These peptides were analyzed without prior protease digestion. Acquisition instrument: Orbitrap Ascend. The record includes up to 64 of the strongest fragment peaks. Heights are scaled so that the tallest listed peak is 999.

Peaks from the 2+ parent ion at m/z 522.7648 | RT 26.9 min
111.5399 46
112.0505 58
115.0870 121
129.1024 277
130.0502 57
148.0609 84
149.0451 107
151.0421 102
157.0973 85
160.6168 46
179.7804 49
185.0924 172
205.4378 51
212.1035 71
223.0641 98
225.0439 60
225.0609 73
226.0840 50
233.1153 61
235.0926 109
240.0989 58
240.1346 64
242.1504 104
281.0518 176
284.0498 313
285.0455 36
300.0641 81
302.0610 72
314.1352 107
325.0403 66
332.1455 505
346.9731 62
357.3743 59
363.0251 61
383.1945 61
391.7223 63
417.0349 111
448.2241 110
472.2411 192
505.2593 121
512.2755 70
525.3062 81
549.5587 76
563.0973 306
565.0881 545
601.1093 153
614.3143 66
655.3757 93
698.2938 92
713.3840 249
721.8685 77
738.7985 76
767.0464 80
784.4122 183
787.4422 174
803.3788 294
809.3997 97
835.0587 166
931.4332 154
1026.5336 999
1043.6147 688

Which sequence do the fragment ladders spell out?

The precursor ion at m/z 522.7648 carries charge 2+, so its neutral mass is 1043.515 Da.

We read the y series from the C-terminus, starting from water plus a proton (19.018):
y1 148.0609: +129.0431 = E
y2 235.0926: +87.0317 = S
y3 332.1455: +97.0529 = P
y(n) 803.3788: +471.2333 = a gap that this step does not resolve
y(n) 931.4332: +128.0544 = Q
From the last y ion up to MH+: 113.09 = L/I

We read the b series from the N-terminus, starting from a proton (1.007):
b2 242.1504: +241.1431 = a gap that fits L/I + Q (order open)
b(n) 614.3143: +372.1639 = a mass that would fit W + W
b(n) 713.3840: +99.0697 = V
Remainder from the last b ion to MH+ minus water: 313.13 = a gap that this step does not resolve

Reading, N- to C-terminus: LQ[gap 372.1639]VPSE (unresolved stretches are given as masses). L stands for leucine or isoleucine, which have the same mass.

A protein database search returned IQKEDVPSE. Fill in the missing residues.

372.1639 Da is KED, whose residues add up to 372.164.
Total: 1043.514 Da calculated, 1043.515 Da from the precursor.

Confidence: 0.99
What each peak is: 130.0502 = y1-H2O | 148.0609 = y1 | 235.0926 = y2 | 242.1504 = b2 | 314.1352 = y3-H2O | 332.1455 = y3 | 614.3143 = b5 | 713.3840 = b6 | 803.3788 = y7 | 931.4332 = y8